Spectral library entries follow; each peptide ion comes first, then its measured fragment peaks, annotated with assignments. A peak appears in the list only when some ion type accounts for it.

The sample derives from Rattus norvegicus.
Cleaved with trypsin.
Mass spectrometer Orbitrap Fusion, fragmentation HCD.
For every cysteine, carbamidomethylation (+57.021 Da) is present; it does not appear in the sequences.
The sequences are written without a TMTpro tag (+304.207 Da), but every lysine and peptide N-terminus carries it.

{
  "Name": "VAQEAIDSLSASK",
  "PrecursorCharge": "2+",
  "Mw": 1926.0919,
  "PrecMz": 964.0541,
  "data": [[404.282, 999, "b1"], [376.288, 553, "a1"], [305.214, 539, "cleaved tag"], [732.421, 507, "b4"], [451.320, 506, "y1"], [803.458, 476, "b5"], [538.352, 464, "y2"], [475.320, 455, "b2"], [696.421, 352, "y4"], [603.378, 332, "b3"], [896.537, 303, "y6"], [1031.569, 292, "b7"], [609.389, 241, "y3"], [916.541, 184, "b6"], [1011.565, 133, "y7"], [704.426, 117, "a4"], [1118.600, 103, "b8"], [329.145, 97, "int. AQE"], [1195.684, 86, "y9"], [1100.592, 75, "b8-H2O"], [575.384, 75, "a3"], [809.506, 72, "y5"], [1213.675, 62, "b9-H2O"], [1124.647, 61, "y8"], [200.103, 59, "int. AQ"], [775.462, 55, "a5"], [1523.815, 51, "y12"], [400.182, 44, "int. AQEA"], [878.524, 41, "y6-H2O"], [1318.711, 39, "b10"], [1231.678, 39, "b9"], [1371.733, 36, "b11-H2O"], [678.410, 36, "y4-H2O"], [1324.725, 36, "y10"], [520.341, 35, "y2-H2O"], [447.324, 31, "a2"]]
}
Posterior probability: 99%

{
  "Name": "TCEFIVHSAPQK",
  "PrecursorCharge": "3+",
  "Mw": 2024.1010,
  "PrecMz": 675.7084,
  "data": [[842.404, 999, "b4"], [451.320, 778, "y1"], [955.488, 661, "b5"], [695.335, 641, "b3"], [1054.556, 385, "b6"], [120.081, 382, "imm(F)"], [305.214, 311, "cleaved tag"], [747.469, 190, "y4"], [225.098, 189, "int. HS"], [814.409, 181, "a4"], [406.262, 157, "b1"], [927.495, 133, "a5"], [207.088, 122, "int. HS-H2O"], [579.379, 112, "y2"], [237.135, 106, "int. VH"], [630.821, 95, "b8-H2O(2+)"], [433.309, 86, "y1-H2O"], [834.500, 79, "y5"], [566.292, 77, "b2"], [226.118, 59, "int. PQ"], [562.351, 56, "y2-NH3"], [338.719, 55, "y3(2+)"], [324.166, 54, "int. VHS"], [278.124, 54, "int. HSA-H2O"], [306.156, 51, "int. VHS-H2O"], [639.826, 49, "b8(2+)"], [667.340, 49, "a3"], [437.149, 47, "int. CEF"], [296.135, 46, "int. HSA"], [971.557, 45, "y6"]]
}
Posterior probability: 99%

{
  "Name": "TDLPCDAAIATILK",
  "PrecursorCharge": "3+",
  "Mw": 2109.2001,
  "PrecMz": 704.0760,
  "data": [[634.374, 999, "b3"], [373.118, 478, "int. PCD"], [564.405, 379, "y2"], [451.321, 300, "y1"], [521.290, 271, "b2"], [155.082, 145, "int. AT-H2O"], [1148.560, 125, "b8"], [444.156, 113, "int. PCDA"], [406.263, 100, "b1"], [1006.486, 90, "b6"], [1077.523, 65, "b7"], [778.537, 55, "y4"], [677.490, 51, "y3"], [305.215, 48, "cleaved tag"], [258.091, 41, "int. PC"], [849.574, 41, "y5"], [185.129, 34, "int. AI"], [157.134, 34, "int. AI-CO"], [606.380, 33, "a3"], [230.096, 31, "int. PC-CO"], [891.458, 29, "b5"], [515.193, 29, "int. PCDAA"], [187.072, 22, "int. DA"], [616.364, 17, "b3-H2O"], [173.092, 17, "int. AT"], [1120.563, 14, "a8"], [347.102, 13, "int. CDA"]]
}
Posterior probability: 99%

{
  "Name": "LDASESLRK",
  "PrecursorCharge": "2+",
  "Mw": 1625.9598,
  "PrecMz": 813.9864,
  "data": [[1094.648, 999, "y7"], [533.325, 586, "b2"], [451.320, 557, "y1"], [305.214, 427, "cleaved tag"], [807.536, 417, "y4"], [547.828, 308, "y7(2+)"], [1209.676, 295, "y8"], [418.298, 285, "b1"], [805.475, 238, "p-NH3(2+)"], [390.303, 216, "a1"], [790.510, 134, "y4-NH3"], [1077.623, 114, "y7-NH3"], [1176.653, 107, "b8"], [604.363, 105, "b3"], [720.505, 101, "y3"], [820.438, 88, "b5"], [1023.611, 85, "y6"], [1192.650, 82, "y8-NH3"], [588.830, 71, "b8(2+)"], [590.394, 68, "y2-NH3"], [804.981, 62, "p-H2O(2+)"], [691.395, 61, "b4"], [404.272, 57, "y4(2+)"], [1002.545, 57, "b7-H2O"]]
}
Posterior probability: 99%

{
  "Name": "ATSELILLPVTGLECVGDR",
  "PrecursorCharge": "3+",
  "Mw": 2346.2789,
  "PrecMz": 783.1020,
  "data": [[806.459, 999, "b5"], [693.375, 851, "b4"], [1202.586, 392, "y11"], [919.544, 297, "b6"], [175.119, 262, "y1"], [169.134, 227, "int. PV-CO"], [1006.467, 166, "y9"], [197.129, 118, "int. PV"], [477.300, 95, "b2"], [606.267, 93, "y5"], [778.464, 86, "a5"], [905.417, 86, "y8"], [1032.626, 78, "b7"], [564.332, 71, "b3"], [376.252, 69, "b1"], [665.379, 58, "a4"], [355.198, 57, "int. PVTG"], [546.321, 56, "b3-H2O"], [305.215, 53, "cleaved tag"], [298.177, 53, "int. PVT"], [1106.535, 51, "y10 isotope"], [675.366, 47, "b4-H2O"], [1105.533, 46, "y10"], [347.168, 27, "y3"], [735.311, 23, "y6"], [158.093, 23, "y1-NH3"], [597.324, 22, "int. PVTGLE"], [891.548, 21, "a6"], [1316.676, 20, "y12 isotope"], [446.237, 20, "y4"], [401.204, 19, "int. TGLE"], [1315.669, 19, "y12"], [227.176, 18, "int. LI"], [290.146, 17, "y2"], [211.145, 15, "int. LP"], [258.145, 15, "int. VTG"], [171.113, 15, "int. GL"], [989.439, 14, "y9-NH3"]]
}
Posterior probability: 99%

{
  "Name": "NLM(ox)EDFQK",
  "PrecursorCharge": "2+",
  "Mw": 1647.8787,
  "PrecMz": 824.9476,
  "data": [[419.257, 999, "b1"], [451.320, 724, "y1"], [532.341, 491, "b2"], [726.447, 485, "y3"], [305.214, 464, "cleaved tag"], [859.448, 460, "b5-CH4SO"], [504.346, 341, "a2"], [391.262, 286, "a1"], [615.379, 175, "b3-CH4SO"], [1006.517, 155, "b6-CH4SO"], [744.422, 144, "b4-CH4SO"], [792.948, 134, "p-CH4SO(2+)"], [562.352, 131, "y2-NH3"], [579.378, 128, "y2"], [1053.554, 124, "y6-CH4SO"], [1134.573, 120, "b7-CH4SO"], [841.474, 119, "y4"], [923.445, 92, "b5"], [952.503, 73, "y5-H2O"], [1166.634, 71, "y7-CH4SO"], [970.513, 67, "y5"], [120.081, 64, "imm(F)"]]
}
Posterior probability: 99%